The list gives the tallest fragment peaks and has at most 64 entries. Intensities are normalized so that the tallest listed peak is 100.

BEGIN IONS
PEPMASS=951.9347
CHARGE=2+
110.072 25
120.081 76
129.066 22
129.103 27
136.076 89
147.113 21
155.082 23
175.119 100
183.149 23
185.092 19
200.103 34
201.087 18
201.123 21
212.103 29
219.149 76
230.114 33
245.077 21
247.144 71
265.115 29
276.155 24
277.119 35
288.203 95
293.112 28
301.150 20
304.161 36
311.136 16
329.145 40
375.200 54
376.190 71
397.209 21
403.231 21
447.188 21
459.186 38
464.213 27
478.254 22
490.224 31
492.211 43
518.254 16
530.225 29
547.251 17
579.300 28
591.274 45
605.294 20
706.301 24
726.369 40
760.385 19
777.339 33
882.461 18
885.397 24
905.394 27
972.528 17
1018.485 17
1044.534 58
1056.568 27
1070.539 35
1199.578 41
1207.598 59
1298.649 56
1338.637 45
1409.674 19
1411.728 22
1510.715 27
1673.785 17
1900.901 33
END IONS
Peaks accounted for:
175.119 y_1 +R
304.161 y_2 +E
375.200 y_3 +A
490.224 y_4 +D
591.274 y_5 +T
706.301 y_6 +D
777.339 y_7 +A
905.394 y_8 +Q
1018.485 y_9 +L
247.144 b_2 +VF
885.397 b_8
219.149 a_2
120.081 imm F
Best match: VFEVSLADLQADTDAER and an aluminium ion in place of three protons (+23.958 Da), position not fixed by the fragments, probability 0.90

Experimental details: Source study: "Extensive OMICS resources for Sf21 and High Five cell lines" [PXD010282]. Species listed for the study: Spodoptera frugiperda and Trichoplusia ni. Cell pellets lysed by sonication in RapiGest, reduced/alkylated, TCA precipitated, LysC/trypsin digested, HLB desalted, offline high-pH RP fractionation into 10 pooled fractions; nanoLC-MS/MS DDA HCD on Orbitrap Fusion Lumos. The sample: strain: Sf21; material: cells; extract: tryptic peptides, high pH reversed-phase prefractionated; method: MaxQuant Andromeda peak list, HCD FTMS. Cleavage enzyme: trypsin. Charge deconvolution was applied to those fragments whose charge was readable.